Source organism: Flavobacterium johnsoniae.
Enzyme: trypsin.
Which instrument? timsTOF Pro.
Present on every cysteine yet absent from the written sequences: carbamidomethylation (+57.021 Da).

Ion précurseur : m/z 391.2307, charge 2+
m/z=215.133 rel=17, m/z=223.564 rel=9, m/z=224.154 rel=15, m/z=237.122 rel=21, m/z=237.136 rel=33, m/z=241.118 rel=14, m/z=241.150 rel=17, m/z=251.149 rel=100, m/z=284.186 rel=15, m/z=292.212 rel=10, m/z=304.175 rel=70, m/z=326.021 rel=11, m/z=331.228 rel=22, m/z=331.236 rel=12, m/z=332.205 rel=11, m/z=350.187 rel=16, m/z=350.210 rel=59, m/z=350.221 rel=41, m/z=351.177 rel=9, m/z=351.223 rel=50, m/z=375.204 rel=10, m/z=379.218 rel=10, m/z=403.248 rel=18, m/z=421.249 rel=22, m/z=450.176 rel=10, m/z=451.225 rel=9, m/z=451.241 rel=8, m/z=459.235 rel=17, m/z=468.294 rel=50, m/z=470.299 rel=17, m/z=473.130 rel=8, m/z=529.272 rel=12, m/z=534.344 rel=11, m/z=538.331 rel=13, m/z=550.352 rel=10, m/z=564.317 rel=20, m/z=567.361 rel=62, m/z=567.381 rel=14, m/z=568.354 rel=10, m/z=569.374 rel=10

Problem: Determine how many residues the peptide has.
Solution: The peptide has 7 residues.

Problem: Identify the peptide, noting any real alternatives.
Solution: DVVHLAK (95%)

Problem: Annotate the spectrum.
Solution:
y5++ 284.19
y3 331.24
b4 451.23
y4 468.29
b5 564.32
y5 567.36

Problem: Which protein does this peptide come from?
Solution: protein-tyrosine-phosphatase (SAMN05444388_102644, A0A1M5JQ02), residues 92 to 98.

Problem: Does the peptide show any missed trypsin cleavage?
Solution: Missed sites: 0.

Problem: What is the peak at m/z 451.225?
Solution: For m/z 451.225, the assignment is b4: the first 4 residues (DVVH), charge 1+.